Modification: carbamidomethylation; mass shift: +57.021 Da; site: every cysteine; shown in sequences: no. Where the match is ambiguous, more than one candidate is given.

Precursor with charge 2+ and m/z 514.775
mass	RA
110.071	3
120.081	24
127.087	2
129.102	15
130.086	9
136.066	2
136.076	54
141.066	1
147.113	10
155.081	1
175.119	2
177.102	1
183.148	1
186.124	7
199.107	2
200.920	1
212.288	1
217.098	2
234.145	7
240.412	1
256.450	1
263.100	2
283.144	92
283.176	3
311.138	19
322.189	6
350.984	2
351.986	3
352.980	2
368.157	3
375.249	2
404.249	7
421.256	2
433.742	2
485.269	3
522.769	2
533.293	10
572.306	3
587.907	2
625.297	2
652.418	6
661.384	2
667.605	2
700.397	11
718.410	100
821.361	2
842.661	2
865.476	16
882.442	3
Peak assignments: 147.11: y1; 234.15: y2; 404.25: y4; 533.29: y5; 661.38: y6; 718.41: y7; 865.48: y8; 311.14: b2; 368.16: b3; 625.30: b5; 882.44: b8; 129.10: y1-H2O; 130.09: y1-NH3; 322.19: y6-H2O²⁺; 700.40: y7-H2O; 283.14: a2; 186.12: GK internal; 120.08: imm F; 136.08: imm Y
Rank 1: YFGKEGLSK
Match confidence: near certain, 99%
Could also be: none
PTMs: none; Intensity explained: 86%; Bond coverage: 7 of 8; Organism: Homo sapiens

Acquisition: The analysed material came from Homo sapiens. The fragments were produced by HCD.